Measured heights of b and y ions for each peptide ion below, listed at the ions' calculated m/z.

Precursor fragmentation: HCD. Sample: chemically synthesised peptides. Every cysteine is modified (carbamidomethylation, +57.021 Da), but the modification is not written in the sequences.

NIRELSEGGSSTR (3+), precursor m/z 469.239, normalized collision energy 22
175.119 2 y(1)
225.619 2 y(4)++
228.134 9 b(2)
254.130 2 y(5)++
257.143 1 b(4)++
276.167 2 y(2)
282.640 7 y(6)++
313.685 5 b(5)++
347.162 5 y(7)++
357.201 11 b(6)++
363.199 19 y(3)
390.678 7 y(8)++
421.722 14 b(7)++
450.231 28 y(4)
478.743 2 b(9)++
507.252 33 y(5)
513.278 10 b(4)
522.259 2 b(10)++
564.274 100 y(6)
589.792 49 y(11)++
626.362 27 b(5)
646.334 6 y(12)++
693.316 21 y(7)
713.394 30 b(6)
780.348 12 y(8)
842.437 21 b(7)
899.458 3 b(8)
956.480 2 b(9)

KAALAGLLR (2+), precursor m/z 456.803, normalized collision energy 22
175.119 12 y(1)
200.139 29 b(2)
271.176 13 b(3)
288.203 4 y(2)
384.261 23 b(4)
401.287 3 y(3)
455.298 17 b(5)
458.309 37 y(4)
512.319 1 b(6)
529.346 53 y(5)
625.403 3 b(7)
642.430 24 y(6)
713.467 72 y(7)
738.487 5 b(8)
784.504 100 y(8)

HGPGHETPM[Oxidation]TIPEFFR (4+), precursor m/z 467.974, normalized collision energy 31
175.119 6 y(1)
195.088 6 b(2)
243.614 4 b(5)++
308.135 3 b(6)++
320.805 2 b(9)+++
322.187 2 y(2)
348.179 13 y(5)++
349.162 3 b(4)
354.487 4 b(10)+++
358.659 19 b(7)++
407.186 8 b(8)++
469.256 14 y(3)
480.703 31 b(9)++
486.221 3 b(5)
531.227 6 b(10)++
598.298 9 y(4)
615.263 4 b(6)
695.351 100 y(5)
716.311 13 b(7)

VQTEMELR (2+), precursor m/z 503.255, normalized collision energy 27
175.119 3 y(1)
228.134 33 b(2)
288.203 9 y(2)
329.182 3 b(3)
417.246 5 y(3)
453.721 4 y(7)++
548.286 12 y(4)
677.329 13 y(5)
778.376 100 y(6)
906.435 5 y(7)

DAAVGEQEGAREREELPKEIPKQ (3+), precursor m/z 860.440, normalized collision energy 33
147.076 29 y(1)
187.071 34 b(2)
258.108 47 b(3)
275.171 25 y(2)
357.177 5 b(4)
372.224 100 y(3)
414.198 2 b(5)
485.308 9 y(4)
685.326 3 b(13)++
749.848 4 b(14)++
814.369 17 b(15)++
839.499 2 y(7)
870.911 12 b(16)++
890.489 5 y(15)++
919.437 6 b(17)++
983.485 23 b(18)++
1019.040 2 y(17)++
1048.006 96 b(19)++
1104.548 52 b(20)++
1112.072 9 y(19)++
1153.075 2 b(21)++
1161.606 7 y(20)++
1197.125 1 y(21)++
1213.544 1 b(12)
1217.122 6 b(22)++

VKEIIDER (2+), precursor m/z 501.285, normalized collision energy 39
175.119 37 y(1)
228.171 13 b(2)
304.162 79 y(2)
357.213 12 b(3)
419.188 14 y(3)
451.751 8 y(7)++
532.273 29 y(4)
645.357 56 y(5)
774.399 100 y(6)
902.494 8 y(7)

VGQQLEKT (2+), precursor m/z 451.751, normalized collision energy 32
120.066 13 y(1)
157.097 27 b(2)
248.160 42 y(2)
285.156 14 b(3)
377.203 21 y(3)
490.287 19 y(4)
618.346 22 y(5)
746.404 12 y(6)
803.426 100 y(7)

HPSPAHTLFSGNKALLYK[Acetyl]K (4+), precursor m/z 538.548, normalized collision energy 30
147.113 37 y(1)
235.119 43 b(2)
314.154 54 b(6)++
317.218 43 y(2)
322.151 3 b(3)
364.677 65 b(7)++
421.219 20 b(8)++
453.295 4 y(7)++
480.282 64 y(3)
482.581 18 b(14)+++
490.241 48 b(5)
494.754 8 b(9)++
510.316 3 y(8)++
520.276 15 b(15)+++
554.651 5 y(14)+++
566.780 10 b(11)++
582.343 24 y(10)++
593.366 69 y(4)
610.681 41 y(16)+++
612.325 3 b(17)+++
623.802 21 b(12)++
627.300 9 b(6)
639.691 13 y(17)+++
655.877 66 y(11)++
672.042 38 y(18)+++
687.849 10 b(13)++
706.450 100 y(5)
712.419 30 y(12)++
723.368 4 b(14)++
762.943 42 y(13)++
777.487 60 y(6)
779.910 3 b(15)++
831.472 14 y(14)++
915.517 15 y(16)++
1163.678 4 y(10)
1310.747 4 y(11)

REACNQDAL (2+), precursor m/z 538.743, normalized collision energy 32
132.102 29 y(1)
203.139 21 y(2)
259.113 4 b(4)++
286.151 11 b(2)
316.134 16 b(5)++
318.166 2 y(3)
357.188 32 b(3)
380.164 15 b(6)++
437.677 16 b(7)++
517.219 50 b(4)
560.267 1 y(5)
631.262 35 b(5)
759.320 21 b(6)
874.347 100 b(7)
945.384 30 b(8)